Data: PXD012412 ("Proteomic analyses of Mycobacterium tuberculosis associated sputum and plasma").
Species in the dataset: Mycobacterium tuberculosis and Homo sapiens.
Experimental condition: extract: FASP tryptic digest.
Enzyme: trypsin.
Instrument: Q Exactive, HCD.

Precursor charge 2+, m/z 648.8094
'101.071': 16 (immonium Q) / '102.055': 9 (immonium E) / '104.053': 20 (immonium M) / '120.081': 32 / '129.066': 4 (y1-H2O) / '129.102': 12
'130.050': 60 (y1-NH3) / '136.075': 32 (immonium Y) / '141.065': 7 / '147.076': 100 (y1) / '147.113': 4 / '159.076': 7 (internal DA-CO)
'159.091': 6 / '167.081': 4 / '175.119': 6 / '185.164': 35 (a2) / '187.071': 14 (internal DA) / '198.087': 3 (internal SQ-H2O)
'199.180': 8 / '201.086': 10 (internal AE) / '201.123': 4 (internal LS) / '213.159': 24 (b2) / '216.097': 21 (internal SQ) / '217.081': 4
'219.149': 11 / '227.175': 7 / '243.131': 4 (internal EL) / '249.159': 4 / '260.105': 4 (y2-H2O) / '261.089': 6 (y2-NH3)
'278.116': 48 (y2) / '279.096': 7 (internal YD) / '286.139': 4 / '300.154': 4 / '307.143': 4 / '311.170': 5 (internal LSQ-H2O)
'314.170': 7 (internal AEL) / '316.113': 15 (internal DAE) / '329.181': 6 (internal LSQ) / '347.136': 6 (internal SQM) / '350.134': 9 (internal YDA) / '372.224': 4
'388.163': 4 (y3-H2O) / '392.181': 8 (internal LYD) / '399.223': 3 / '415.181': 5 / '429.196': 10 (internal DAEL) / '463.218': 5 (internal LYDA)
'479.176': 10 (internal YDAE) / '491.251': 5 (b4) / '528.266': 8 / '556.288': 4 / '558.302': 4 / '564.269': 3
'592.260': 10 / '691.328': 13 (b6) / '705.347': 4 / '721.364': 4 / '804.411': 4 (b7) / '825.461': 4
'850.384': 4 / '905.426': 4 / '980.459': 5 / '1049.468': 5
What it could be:
- VLYDAELSQMQ, probability 99%
Intensity explained: 74%
Backbone bonds with an ion: 6 of 10
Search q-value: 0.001
Protein match: Keratin, type II cytoskeletal 4 (KRT4, P19013)
Species: Homo sapiens
Neutral mass: 1295.604 Da
Cleavage: one end was not made by the enzyme
Stretches of unproven order: V1-L2, Y3-D4, A5-E6, S8-Q9